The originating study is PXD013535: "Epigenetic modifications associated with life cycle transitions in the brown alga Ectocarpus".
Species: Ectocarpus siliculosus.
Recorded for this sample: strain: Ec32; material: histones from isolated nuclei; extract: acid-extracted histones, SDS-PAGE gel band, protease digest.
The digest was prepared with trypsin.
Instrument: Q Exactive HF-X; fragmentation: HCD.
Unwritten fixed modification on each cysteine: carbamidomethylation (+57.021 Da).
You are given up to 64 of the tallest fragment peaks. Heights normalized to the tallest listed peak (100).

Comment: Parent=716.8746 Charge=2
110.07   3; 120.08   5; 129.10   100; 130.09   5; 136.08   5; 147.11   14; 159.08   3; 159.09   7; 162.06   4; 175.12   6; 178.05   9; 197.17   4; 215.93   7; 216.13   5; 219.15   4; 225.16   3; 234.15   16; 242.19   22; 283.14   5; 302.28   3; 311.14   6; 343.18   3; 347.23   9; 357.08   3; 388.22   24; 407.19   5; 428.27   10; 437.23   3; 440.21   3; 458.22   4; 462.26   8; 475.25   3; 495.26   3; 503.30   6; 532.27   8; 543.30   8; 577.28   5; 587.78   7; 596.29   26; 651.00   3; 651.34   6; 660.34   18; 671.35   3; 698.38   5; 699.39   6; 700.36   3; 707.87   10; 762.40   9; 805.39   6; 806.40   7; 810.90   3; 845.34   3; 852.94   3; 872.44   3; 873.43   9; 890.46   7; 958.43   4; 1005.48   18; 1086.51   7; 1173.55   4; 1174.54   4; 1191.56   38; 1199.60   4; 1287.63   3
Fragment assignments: y1 at 147.11; y2 at 234.15; y3 at 347.23; y4 at 462.26; y5 at 577.28; y7 at 762.40; y8 at 890.46; y9 at 1005.48; y10 at 1191.56; y10 2+ at 596.29; y11 2+ at 660.34; b2 at 242.19; b3 at 428.27; b4 at 543.30; b5 at 671.35; b9 at 1086.51; b10 at 1199.60; y1-H2O at 129.10; y1-NH3 at 130.09; y2-H2O at 216.13; y8-H2O at 872.44; y8-NH3 at 873.43; y10-H2O at 1173.55; y10-NH3 at 1174.54; y10-NH3 2+ at 587.78; y11-H2O 2+ at 651.34; b2-NH3 at 225.16; parent-H2O 2+ at 707.87; imm W at 159.09
Candidate: LKWDQGKDDLSK 0.99
Elemental formula: C63H101N17O21
Calculated mass: 1431.7358 Da
Mass error: -0.8 ppm
Share of listed intensity explained: 69%
Cleavages seen: 10 of 11
Organism: Ectocarpus siliculosus
Measured neutral mass: 1431.735 Da